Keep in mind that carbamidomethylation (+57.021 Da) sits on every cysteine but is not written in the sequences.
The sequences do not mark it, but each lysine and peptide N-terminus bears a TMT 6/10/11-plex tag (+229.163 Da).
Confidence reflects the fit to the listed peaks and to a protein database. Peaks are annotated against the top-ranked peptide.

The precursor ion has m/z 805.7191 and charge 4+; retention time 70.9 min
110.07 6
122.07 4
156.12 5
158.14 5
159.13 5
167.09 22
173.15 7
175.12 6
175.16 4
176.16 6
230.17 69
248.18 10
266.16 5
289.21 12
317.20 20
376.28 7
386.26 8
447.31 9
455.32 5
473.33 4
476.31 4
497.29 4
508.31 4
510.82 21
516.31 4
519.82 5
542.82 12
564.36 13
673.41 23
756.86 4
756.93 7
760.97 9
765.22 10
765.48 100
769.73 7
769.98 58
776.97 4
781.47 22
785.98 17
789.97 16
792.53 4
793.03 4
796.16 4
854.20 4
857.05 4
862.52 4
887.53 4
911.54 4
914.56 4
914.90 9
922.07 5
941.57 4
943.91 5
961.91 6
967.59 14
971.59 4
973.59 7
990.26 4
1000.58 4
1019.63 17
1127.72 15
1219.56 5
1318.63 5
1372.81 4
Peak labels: y1 = 376.28 | y2 = 447.31 | y4 = 673.41 | y6 = 1127.72 | y6^2 = 564.36 | y8^2 = 792.53 | y9^2 = 857.05 | y12^2 = 1019.63 | b1 = 317.20 | b5^2 = 508.31 | b3-64 = 497.29 | b6-98^2 = 542.82 | a1 = 289.21 | a2 = 386.26 | int. PVEEVK = 911.54 | intact tag = 230.17 | y8^2 13C = 793.03
Peptide call: SPM(+15.99)PKS(+79.97)PVEEVKPKPEAK 99%
Modifications: oxidation on M3 and phosphorylation on S6; Molecular formula: C128[13C]20H249N27[15N]5O41PS; Theoretical neutral mass: 3218.8364 Da; Mass error: +3.4 ppm; Intensity explained: 32%; Cleavages seen: 9 of 17; Organism: Mus musculus; Measured neutral mass: 3218.847 Da

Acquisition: Biological source: Mus musculus. Sample details: method: TMT labelled, phosphopeptide enrichment, LC-MS/MS. The protease here was trypsin. The fragmentation method was HCD.